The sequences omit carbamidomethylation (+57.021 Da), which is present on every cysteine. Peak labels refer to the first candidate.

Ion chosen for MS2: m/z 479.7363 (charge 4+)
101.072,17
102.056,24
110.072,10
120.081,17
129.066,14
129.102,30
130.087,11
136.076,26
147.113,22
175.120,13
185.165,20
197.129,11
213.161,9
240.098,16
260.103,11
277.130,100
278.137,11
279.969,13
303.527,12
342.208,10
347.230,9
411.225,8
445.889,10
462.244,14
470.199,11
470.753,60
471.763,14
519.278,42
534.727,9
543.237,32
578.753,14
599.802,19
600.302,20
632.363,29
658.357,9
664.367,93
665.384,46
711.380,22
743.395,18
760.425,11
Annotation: Q immonium = 101.072; E immonium = 102.056; H immonium = 110.072; F immonium = 120.081; y1-H2O = 129.102; y1-NH3 = 130.087; y1 = 147.113; y3 = 347.230; b8-NH3 2+ = 470.199; y5 = 519.278; b9-NH3 2+ = 534.727; b9 2+ = 543.237; b10 2+ = 578.753; y6 = 632.363; y7-NH3 = 743.395; y7 = 760.425
Top hit: FKAHDENNEAQIGDTVK
Estimated probability: 0.90
Mods: none
Elemental formula: C81H126N24O30
Error: +4.7 ppm
Backbone bonds with an ion: 6 of 16
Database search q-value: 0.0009
Neutral mass: 1914.916 Da
Order not fixed by the main ion series: F1-E9, G13-D14, T15-V16

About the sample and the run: Species sampled: Cohnella sp. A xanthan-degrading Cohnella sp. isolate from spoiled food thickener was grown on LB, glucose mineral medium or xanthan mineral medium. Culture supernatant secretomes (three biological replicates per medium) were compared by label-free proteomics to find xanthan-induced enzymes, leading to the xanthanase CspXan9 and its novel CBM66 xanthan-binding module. Peptides were produced with trypsin as the protease. MS instrument: Q Exactive HF | fragmentation: HCD.